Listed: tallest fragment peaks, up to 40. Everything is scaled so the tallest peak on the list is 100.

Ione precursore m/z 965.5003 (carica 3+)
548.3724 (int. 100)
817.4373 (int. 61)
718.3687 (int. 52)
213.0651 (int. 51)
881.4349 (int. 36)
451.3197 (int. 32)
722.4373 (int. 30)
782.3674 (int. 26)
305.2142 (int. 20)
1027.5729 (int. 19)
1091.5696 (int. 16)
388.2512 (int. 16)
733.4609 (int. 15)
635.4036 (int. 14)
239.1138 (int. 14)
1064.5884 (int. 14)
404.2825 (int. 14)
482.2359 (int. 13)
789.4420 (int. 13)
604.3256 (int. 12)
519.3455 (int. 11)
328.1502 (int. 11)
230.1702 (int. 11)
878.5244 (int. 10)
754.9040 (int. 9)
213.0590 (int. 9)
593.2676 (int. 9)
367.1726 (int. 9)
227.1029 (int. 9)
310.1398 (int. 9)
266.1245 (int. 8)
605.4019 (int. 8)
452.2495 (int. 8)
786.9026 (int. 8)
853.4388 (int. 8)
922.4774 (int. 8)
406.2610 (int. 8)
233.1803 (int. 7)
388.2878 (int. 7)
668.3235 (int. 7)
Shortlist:
1. (tmtpro)-M(ox)SENVPLPETHQFGEGVSSPK(tmtpro): 99%
Modified residues: a TMTpro tag on the N-terminus, oxidation on M1 and a TMTpro tag on K21 | Molecular formula: C114[13C]14H202N28[15N]4O41S | Precursor error: +0.5 ppm | Explained intensity: 68% | Bonds covered: 11 of 20 | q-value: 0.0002 | Protein match: Neurosecretory protein VGF (Vgf, P20156) | Precursor neutral mass: 2893.479 Da | Order taken from the database: S2-E3, P6-L7, P8-F13, G14-E15, G16-V17
Peak assignments:
ion	m/z
y1	451.32
y2	548.37
y3	635.40
y4	722.44
y6	878.52
y8	1064.59
b1	452.25
b3	668.32
b4	782.37
b5	881.43
b7	1091.57
b3-CH4SO	604.33
b4-CH4SO	718.37
b5-CH4SO	817.44
b7-CH4SO	1027.57
a5	853.44
PET-H2O internal	310.14
PET internal	328.15
THQ internal	367.17
PETHQ internal	593.27
tag ion	305.21

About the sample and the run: Species of origin: Rattus norvegicus. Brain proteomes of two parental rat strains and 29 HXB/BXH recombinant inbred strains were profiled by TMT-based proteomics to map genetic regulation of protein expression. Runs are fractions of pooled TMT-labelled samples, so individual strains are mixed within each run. Sample conditions: material: whole brain. The digesting enzyme was trypsin. Acquisition: HCD on Orbitrap Fusion.